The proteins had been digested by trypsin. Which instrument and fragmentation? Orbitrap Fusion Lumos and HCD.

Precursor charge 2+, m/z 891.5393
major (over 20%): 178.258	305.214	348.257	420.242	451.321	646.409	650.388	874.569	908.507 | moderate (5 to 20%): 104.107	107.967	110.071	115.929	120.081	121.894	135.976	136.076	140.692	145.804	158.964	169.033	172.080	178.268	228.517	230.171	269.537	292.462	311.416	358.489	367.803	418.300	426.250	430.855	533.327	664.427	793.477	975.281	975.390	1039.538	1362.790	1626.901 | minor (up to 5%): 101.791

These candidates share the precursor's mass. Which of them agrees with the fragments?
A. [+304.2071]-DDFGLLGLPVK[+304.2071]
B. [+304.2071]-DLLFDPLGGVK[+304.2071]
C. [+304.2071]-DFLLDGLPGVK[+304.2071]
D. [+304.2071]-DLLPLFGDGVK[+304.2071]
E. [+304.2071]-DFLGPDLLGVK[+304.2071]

B. Matched b and y fragment ions: 2 for A, 8 for B, 5 for C, 4 for D and 2 for E.

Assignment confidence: almost certain
Marked peaks: 874.57 -> y6; 908.51 -> b5; 451.32 -> y1; 646.41 -> b3; 420.24 -> b1; 305.21 -> whole tag; 533.33 -> b2; 793.48 -> b4; 664.43 -> y4; 120.08 -> imm F